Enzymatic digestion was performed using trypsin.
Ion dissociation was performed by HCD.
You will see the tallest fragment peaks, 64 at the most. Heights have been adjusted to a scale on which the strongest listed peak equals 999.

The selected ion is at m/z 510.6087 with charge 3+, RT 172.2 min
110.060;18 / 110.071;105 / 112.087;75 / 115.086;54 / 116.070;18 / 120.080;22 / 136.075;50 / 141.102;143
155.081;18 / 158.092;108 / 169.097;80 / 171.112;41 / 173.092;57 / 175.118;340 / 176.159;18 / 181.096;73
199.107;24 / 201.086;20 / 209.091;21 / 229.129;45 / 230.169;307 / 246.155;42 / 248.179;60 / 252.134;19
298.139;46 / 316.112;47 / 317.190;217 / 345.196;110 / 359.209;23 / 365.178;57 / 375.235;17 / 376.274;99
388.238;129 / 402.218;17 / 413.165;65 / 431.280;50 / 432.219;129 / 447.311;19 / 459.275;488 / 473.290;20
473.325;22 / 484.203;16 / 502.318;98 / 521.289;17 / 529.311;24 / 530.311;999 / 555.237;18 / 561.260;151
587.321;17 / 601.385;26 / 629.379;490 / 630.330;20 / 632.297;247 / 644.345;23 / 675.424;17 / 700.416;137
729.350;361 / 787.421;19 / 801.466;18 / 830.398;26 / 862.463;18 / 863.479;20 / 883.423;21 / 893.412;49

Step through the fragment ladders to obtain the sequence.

For precursor m/z 510.6087 and charge 3+: neutral mass 1528.804 Da.

y series, read from the C-terminus, starting from water plus a proton (19.018):
y1 175.118: +156.100 = R
y2 246.155: +71.037 = A
y3 317.190: +71.035 = A
y4 432.219: +115.029 = D
y5 561.260: +129.041 = E
y6 632.297: +71.037 = A
y7 729.350: +97.053 = P
y8 830.398: +101.048 = T
Spacing between the final y ion and MH+: 699.41 = a stretch of undetermined residues

We read the b series from the N-terminus, starting from a proton (1.007):
b2 388.238: +387.231 = a gap, perhaps A + S, or G + T, after taking off the terminal +229.16
b3 459.275: +71.037 = A
b4 530.311: +71.036 = A
b5 629.379: +99.068 = V
b6 700.416: +71.037 = A
b7 801.466: +101.050 = T

From these steps alone: (387.231 Da)AAVATPAEDAAR.

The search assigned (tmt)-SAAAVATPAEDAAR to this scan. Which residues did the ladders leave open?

387.231 Da is (tmt)-SA, whose residues add up to 387.232.
Peptide mass: 1528.805 Da (calculated).

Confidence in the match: secure
Annotation:
immonium R-NH3: 112.09
int PA-CO: 141.10
int AT-H2O: 155.08
y1-NH3: 158.09
int PA: 169.10
int AV: 171.11
int AT: 173.09
y1: 175.12
int TP-H2O: 181.10
int TP: 199.11
int AE: 201.09
y2-NH3: 229.13
cleaved tag: 230.17
y2: 246.16
int PAE: 298.14
int AED: 316.11
y3: 317.19
y7^2: 365.18
b2: 388.24
int PAED: 413.17
a3: 431.28
y4: 432.22
b3: 459.28
int PAEDA: 484.20
a4: 502.32
b4: 530.31
int PAEDAA: 555.24
y5: 561.26
a5: 601.39
b5: 629.38
y6: 632.30
b6: 700.42
y7: 729.35
b7: 801.47
y8: 830.40
y9-H2O: 883.42